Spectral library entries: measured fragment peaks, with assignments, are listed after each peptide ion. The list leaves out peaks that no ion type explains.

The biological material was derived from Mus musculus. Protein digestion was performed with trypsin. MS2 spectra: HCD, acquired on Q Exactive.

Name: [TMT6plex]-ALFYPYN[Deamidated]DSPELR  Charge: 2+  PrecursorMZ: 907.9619
[112.087, 504] (imm R-NH3)
[120.081, 771] (imm F)
[136.076, 1008] (imm Y)
[157.098, 357] (int SP-CO)
[158.092, 1155] (y1-NH3)
[175.119, 4238] (y1)
[185.092, 526] (int SP)
[199.108, 614] (int PE-CO)
[227.103, 1727] (int PE)
[230.170, 10000] (whole tag)
[271.176, 937] (y2-NH3)
[273.212, 4446] (a1)
[288.203, 6113] (y2)
[296.124, 298] (int SPE-H2O)
[301.207, 9380] (b1)
[314.134, 768] (int SPE)
[340.184, 476] (int PEL)
[376.150, 648] (int PYN[Deamidated])
[386.296, 2201] (a2)
[414.291, 8794] (b2)
[491.178, 733] (int PYN[Deamidated]D)
[497.272, 646] (y4-NH3)
[514.299, 1101] (y4)
[533.365, 1998] (a3)
[561.359, 7104] (b3)
[578.208, 298] (int PYN[Deamidated]DS)
[583.320, 447] (y5-H2O)
[584.301, 407] (y5-NH3)
[601.330, 8096] (y5)
[696.427, 1318] (a4)
[716.357, 1743] (y6)
[724.422, 2683] (b4)
[1091.500, 1230] (y9)
[1214.587, 482] (b8)
[1254.562, 353] (y10)
[1255.565, 439] (y10 iso1)
[1401.627, 437] (y11)
Assignment confidence: high

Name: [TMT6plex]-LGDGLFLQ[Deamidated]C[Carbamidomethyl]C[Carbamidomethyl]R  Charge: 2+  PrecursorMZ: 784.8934
[112.088, 487] (imm R-NH3)
[120.081, 1860] (imm F)
[133.043, 1051] (imm C(cam))
[158.093, 991] (y1-NH3)
[175.119, 2352] (y1)
[230.171, 10000] (whole tag)
[233.165, 250] (int LF-CO)
[243.134, 333] (int LQ[Deamidated])
[261.160, 311] (int LF)
[315.260, 1985] (a1)
[318.123, 1142] (y2-NH3)
[318.181, 289] (int GLF)
[321.069, 581] (int C[Carbamidomethyl]C[Carbamidomethyl])
[335.150, 703] (y2)
[343.255, 2240] (b1)
[400.276, 889] (b2)
[478.155, 1261] (y3-NH3)
[495.181, 2269] (y3)
[515.304, 6011] (b3)
[572.325, 1488] (b4)
[607.198, 260] (y4-NH3)
[624.227, 350] (y4)
[657.415, 1514] (a5)
[685.409, 2637] (b5)
[737.309, 447] (y5)
[776.384, 240] (p-NH3²⁺)
[804.483, 715] (a6)
[832.478, 2847] (b6)
[884.375, 501] (y6)
[945.563, 862] (b7)
[1054.483, 4817] (y8)
[1074.608, 668] (b8)
[1169.510, 247] (y9)
[1226.532, 883] (y10)
Assignment confidence: very high